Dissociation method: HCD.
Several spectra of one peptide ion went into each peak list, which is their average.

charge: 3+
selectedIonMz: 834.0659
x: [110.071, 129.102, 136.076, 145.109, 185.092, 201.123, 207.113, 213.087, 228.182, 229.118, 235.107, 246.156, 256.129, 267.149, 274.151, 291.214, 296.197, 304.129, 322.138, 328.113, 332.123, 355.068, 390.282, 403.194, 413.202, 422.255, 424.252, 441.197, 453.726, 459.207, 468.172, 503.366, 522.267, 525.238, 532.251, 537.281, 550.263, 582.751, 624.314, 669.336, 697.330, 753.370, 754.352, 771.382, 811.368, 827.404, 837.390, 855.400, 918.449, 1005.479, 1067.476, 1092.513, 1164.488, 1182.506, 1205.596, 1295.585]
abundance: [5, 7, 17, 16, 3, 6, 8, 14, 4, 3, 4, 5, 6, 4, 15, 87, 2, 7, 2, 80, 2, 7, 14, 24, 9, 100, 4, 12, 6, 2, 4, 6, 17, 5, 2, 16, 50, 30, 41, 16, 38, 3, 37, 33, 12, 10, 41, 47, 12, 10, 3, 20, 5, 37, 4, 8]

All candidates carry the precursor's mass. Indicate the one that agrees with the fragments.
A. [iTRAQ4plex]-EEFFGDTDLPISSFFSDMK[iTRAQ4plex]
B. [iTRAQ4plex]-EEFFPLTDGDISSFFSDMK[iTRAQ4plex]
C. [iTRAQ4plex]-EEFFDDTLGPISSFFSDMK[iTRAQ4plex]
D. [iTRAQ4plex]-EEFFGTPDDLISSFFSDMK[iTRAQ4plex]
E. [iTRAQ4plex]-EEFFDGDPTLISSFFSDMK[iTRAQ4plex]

Selected: D, [iTRAQ4plex]-EEFFGTPDDLISSFFSDMK[iTRAQ4plex]. Match counts for b and y ions: 15 for A, 14 for B, 14 for C, 18 for D and 15 for E.

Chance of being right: 99%
What each peak is:
y2: 422.26
y1: 291.21
int PDD: 328.11
b3: 550.26
b6: 855.40
b6-H2O: 837.39
y4: 624.31
b4: 697.33
b9: 1182.51
b5: 754.35
y5: 771.38
b2: 403.19
y8: 1092.51
a3: 522.27
y3: 537.28
whole tag: 145.11
a4: 669.34
b1: 274.15
int PD: 213.09
int PDDL: 441.20
y6: 918.45
a6: 827.40
y7: 1005.48
b10: 1295.59
int SF-CO: 207.11
int SSF-H2O: 304.13
int IS: 201.12
int GTP: 256.13
a1: 246.16
b9-H2O: 1164.49
y9: 1205.60
int SF: 235.11
y5-H2O: 753.37
int PD-CO: 185.09
b8: 1067.48
int DL: 229.12
int SSF: 322.14
b3-H2O: 532.25